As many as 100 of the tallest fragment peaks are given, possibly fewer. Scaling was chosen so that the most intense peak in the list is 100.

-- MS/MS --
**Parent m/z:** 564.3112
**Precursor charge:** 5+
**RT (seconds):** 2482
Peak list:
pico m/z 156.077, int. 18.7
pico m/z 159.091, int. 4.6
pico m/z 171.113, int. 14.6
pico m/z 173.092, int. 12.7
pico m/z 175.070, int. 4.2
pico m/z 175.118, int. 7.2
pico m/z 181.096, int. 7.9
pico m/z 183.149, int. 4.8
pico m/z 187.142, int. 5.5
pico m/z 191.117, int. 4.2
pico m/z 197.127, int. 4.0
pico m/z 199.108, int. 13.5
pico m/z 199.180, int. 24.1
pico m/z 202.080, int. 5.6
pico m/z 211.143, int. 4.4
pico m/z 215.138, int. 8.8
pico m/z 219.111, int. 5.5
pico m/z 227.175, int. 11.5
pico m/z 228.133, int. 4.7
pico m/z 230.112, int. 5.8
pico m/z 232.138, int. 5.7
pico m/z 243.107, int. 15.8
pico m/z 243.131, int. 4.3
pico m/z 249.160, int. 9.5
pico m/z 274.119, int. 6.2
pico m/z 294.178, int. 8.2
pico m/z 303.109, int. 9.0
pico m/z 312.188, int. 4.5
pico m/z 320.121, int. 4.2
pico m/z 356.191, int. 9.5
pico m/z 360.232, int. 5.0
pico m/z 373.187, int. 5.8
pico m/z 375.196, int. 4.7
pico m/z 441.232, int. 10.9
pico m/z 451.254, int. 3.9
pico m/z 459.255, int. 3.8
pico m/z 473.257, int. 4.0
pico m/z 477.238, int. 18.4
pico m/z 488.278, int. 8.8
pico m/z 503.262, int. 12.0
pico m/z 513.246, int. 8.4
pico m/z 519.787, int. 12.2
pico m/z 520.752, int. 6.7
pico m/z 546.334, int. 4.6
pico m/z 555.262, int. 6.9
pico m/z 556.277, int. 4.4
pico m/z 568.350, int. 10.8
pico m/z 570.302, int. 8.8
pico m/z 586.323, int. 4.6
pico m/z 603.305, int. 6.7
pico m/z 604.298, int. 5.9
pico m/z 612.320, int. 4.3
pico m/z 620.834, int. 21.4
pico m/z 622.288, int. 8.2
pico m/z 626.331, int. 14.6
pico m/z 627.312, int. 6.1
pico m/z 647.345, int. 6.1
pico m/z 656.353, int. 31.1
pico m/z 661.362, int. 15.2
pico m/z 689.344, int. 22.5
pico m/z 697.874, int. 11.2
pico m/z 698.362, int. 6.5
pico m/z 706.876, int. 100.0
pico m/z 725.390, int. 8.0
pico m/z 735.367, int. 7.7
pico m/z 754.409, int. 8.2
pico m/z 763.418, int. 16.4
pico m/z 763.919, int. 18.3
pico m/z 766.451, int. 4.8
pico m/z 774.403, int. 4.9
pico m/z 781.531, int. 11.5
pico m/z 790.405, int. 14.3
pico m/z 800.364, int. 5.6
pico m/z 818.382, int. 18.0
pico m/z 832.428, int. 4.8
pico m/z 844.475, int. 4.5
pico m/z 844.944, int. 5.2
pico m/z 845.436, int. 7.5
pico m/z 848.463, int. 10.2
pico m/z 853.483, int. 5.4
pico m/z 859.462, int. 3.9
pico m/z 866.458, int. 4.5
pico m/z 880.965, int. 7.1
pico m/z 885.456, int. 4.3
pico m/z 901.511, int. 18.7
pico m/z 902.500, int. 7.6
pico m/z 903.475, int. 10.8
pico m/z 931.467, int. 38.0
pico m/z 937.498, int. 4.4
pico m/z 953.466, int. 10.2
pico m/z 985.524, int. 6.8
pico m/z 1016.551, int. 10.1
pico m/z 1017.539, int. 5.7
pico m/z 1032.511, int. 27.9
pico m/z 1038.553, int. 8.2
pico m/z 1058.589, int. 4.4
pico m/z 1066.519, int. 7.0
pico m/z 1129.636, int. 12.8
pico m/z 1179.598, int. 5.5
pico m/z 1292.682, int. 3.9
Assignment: ILENAGHLPLAYITATTHGLKDIAER [99%]
Molecular formula: C126H205N35O38
Error: +0.4 ppm
Matched intensity: 41%
Bonds covered: 18 of 25
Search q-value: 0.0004
Measured neutral mass: 2816.520 Da
Order not shown by the fragments: E3-H7, L20-K21, A24-E25
What each peak is: 175.118 = y1, 199.180 = a2, 227.175 = b2, 243.107 = internal-NAG, 375.196 = y3, 451.254 = y8++, 473.257 = b9++, 488.278 = y4, 519.787 = y9++, 570.302 = y10++, 603.305 = y5, 612.320 = y11-NH3++, 620.834 = y11++, 647.345 = y12-H2O++, 656.353 = y12++, 697.874 = y13-H2O++, 698.362 = y13-NH3++, 706.876 = y13++, 735.367 = b7, 754.409 = y14-H2O++, 763.418 = y14++, 763.919 = y14++ iso1, 844.475 = y7, 844.944 = y15++, 848.463 = b8, 901.511 = y8, 985.524 = y18++, 1038.553 = y9, 1058.589 = b10, 1129.636 = b11, 1292.682 = b12

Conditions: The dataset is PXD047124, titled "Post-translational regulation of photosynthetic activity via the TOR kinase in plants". In terms of species, the sample is from Nicotiana benthamiana. Sample conditions: material: leaf; treatment: AZD-8055 (TOR inhibitor); dose: 10 µM. Cleavage enzyme: trypsin. MS2 spectra: HCD, acquired on Q Exactive.